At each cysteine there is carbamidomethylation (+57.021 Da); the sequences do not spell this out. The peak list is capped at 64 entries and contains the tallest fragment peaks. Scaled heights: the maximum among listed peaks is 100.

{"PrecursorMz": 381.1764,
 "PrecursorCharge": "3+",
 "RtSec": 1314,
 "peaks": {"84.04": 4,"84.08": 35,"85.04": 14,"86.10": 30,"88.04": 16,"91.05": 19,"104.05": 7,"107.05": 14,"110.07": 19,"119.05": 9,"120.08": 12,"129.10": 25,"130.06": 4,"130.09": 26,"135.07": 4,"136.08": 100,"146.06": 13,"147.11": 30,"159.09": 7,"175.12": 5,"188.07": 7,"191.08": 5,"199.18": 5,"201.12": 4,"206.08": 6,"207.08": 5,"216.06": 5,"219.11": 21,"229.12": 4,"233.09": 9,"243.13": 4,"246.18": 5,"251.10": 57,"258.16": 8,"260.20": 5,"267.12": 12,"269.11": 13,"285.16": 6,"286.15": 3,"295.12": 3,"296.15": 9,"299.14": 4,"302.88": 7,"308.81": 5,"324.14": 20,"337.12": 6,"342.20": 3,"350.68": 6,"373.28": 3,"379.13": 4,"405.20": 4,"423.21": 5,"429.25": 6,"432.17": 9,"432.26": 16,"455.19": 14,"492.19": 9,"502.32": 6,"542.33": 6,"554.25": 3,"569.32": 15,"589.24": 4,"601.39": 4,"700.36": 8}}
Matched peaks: 147.11 = y1; 246.18 = y2; 432.26 = y3; 569.32 = y4; 285.16 = y4^2+; 700.36 = y5; 350.68 = y5^2+; 129.10 = y1-H2O; 130.09 = y1-NH3; 88.04 = a1; 251.10 = a2; 258.16 = WV-CO internal; 269.11 = MH internal; 286.15 = WV internal; 296.15 = HW-CO internal; 324.14 = HW internal; 423.21 = HWV internal; 432.17 = YMH internal; 455.19 = MHW internal; 554.25 = MHWV internal; 84.08 = immonium K-NH3; 104.05 = immonium M; 110.07 = immonium H; 136.08 = immonium Y; 159.09 = immonium W
Proposed sequence: DYYMHWVK (confidence 0.99)
Modified residues: none
Calculated monoisotopic mass: 1140.5063 Da
Precursor error: +1.0 ppm
Bonds covered: 5 of 7

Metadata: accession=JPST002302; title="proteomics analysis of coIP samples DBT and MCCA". This sample is of Mus musculus origin. Experimental condition: genotype: wild type; treatment: IgG control pull-down. Proteolytic enzyme: trypsin. Acquired on Q Exactive with HCD.